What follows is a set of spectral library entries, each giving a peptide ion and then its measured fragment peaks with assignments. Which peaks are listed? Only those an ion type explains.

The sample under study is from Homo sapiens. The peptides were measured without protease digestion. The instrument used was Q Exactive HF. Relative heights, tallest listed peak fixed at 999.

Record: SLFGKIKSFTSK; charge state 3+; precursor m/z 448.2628
120.081(73)[imm F] 129.103(236)[y_1-H2O] 130.087(15)[y_1-NH3] 147.113(27)[y_1] 173.129(461)[a_2] 186.124(48)[internal GK] 201.124(70)[b_2] 216.135(11)[y_2-H2O] 234.146(37)[y_2] 333.193(29)[internal FGK]
335.194(23)[y_3] 446.278(60)[internal LFGK] 482.263(20)[y_4] 569.295(83)[y_5] 679.380(12)[y_6-H2O] 697.391(104)[y_6] 792.464(16)[y_7-H2O] 810.475(129)[y_7] 938.570(95)[y_8] 977.582(23)[y_9-H2O]
995.591(277)[y_9] 1124.649(95)[y_10-H2O] 1142.660(999)[y_10] 1255.745(98)[y_11] 1342.776(24)[prec]
Estimated probability: 0.99

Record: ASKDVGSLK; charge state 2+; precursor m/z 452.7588
129.103(224)[y_1-H2O] 130.087(42)[y_1-NH3] 147.113(92)[y_1] 159.077(40)[b_2] 198.124(14)[internal SK-H2O] 216.135(54)[internal SK] 260.198(29)[y_2] 331.162(11)[internal SKD] 347.230(15)[y_3] 359.157(16)[internal DVGS]
384.189(14)[b_4-H2O] 402.200(48)[b_4] 404.252(73)[y_4] 501.269(20)[b_5] 503.321(116)[y_5] 600.337(37)[y_6-H2O] 618.348(425)[y_6] 627.312(26)[b_7-H2O] 645.323(44)[b_7] 728.433(13)[y_7-H2O]
729.418(93)[y_7-NH3] 730.413(17)[a_8] 740.397(21)[b_8-H2O] 746.444(455)[y_7] 758.407(30)[b_8] 815.465(49)[y_8-H2O] 833.476(513)[y_8] 904.512(999)[prec]
Estimated probability: 0.99

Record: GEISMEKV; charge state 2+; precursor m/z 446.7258
102.055(32)[imm E] 118.087(64)[y_1] 159.077(349)[a_2] 173.129(36)[internal IS-CO] 183.113(13)[internal IS-H2O] 187.072(370)[b_2] 191.085(38)[internal SM-CO] 201.124(75)[internal IS] 219.081(44)[internal SM] 229.155(24)[y_2-NH3]
240.135(219)[internal EK-H2O] 246.182(241)[y_2] 258.146(94)[internal EK] 261.091(35)[internal ME] 300.156(29)[b_3] 348.124(97)[internal SME] 357.215(72)[y_3-H2O] 369.178(16)[b_4-H2O] 375.225(125)[y_3] 387.189(23)[b_4]
389.187(29)[internal MEK] 461.208(76)[internal EISM] 476.219(42)[internal SMEK] 488.255(14)[y_4-H2O] 506.266(205)[y_4] 575.287(76)[y_5-H2O] 593.298(999)[y_5] 688.372(50)[y_6-H2O] 706.383(592)[y_6] 775.374(14)[b_7]
817.415(31)[y_7-H2O]
Estimated probability: 0.99

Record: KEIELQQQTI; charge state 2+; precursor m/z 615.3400
101.071(110)[imm Q] 132.102(192)[y_1] 215.140(107)[y_2-H2O] 230.114(63)[internal QT] 233.150(619)[y_2] 240.135(141)[b_2-H2O] 242.151(52)[internal LQ] 243.135(82)[internal EI] 257.125(178)[internal QQ] 258.146(78)[b_2]
343.199(149)[y_3-H2O] 353.220(52)[b_3-H2O] 361.210(87)[y_3] 371.230(318)[b_3] 385.185(51)[internal QQQ] 471.258(151)[y_4-H2O] 472.242(76)[y_4-NH3] 482.263(123)[b_4-H2O] 489.269(79)[y_4] 500.274(306)[b_4]
540.790(67)[b_9-H2O(2+)] 585.363(77)[a_5] 595.347(78)[b_5-H2O] 599.317(155)[y_5-H2O] 613.358(634)[b_5] 617.328(63)[y_5] 723.407(68)[b_6-H2O] 724.391(125)[b_6-NH3] 741.417(922)[b_6] 841.444(53)[y_7-H2O]
851.466(61)[b_7-H2O] 852.450(143)[b_7-NH3] 869.476(874)[b_7] 979.525(55)[b_8-H2O] 980.511(235)[b_8-NH3] 997.535(999)[b_8] 1080.571(115)[b_9-H2O] 1081.565(329)[b_9-NH3] 1098.582(749)[b_9]
Estimated probability: 0.98